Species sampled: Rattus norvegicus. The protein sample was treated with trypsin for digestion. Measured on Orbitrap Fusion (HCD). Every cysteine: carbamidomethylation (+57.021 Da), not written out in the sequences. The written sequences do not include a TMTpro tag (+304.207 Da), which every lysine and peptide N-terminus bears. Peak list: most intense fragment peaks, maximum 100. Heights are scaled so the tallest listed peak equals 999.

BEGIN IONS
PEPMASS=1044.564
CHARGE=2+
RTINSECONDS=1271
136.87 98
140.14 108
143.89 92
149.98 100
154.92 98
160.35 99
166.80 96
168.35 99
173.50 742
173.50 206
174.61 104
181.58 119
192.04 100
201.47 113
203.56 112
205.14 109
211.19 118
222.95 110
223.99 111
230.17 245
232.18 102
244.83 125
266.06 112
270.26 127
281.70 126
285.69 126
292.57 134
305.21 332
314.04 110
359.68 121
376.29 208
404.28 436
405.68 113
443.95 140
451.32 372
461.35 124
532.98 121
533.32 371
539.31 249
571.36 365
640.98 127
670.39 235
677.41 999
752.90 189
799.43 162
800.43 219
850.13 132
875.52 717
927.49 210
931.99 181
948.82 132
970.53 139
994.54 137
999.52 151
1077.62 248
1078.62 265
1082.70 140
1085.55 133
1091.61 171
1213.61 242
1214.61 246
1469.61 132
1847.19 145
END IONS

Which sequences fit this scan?
VEHEQASQPTPEK
Match confidence: 99%
Other candidates: none close

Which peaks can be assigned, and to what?
305.21 -> tag ion, 376.29 -> a1, 404.28 -> b1, 451.32 -> y1, 533.32 -> b2, 670.39 -> b3, 677.41 -> y3, 799.43 -> b4, 875.52 -> y5, 927.49 -> b5, 1085.55 -> b7, 1213.61 -> b8, 1214.61 -> b8 M+1

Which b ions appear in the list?
b1, b2, b3, b4, b5, b7 and b8.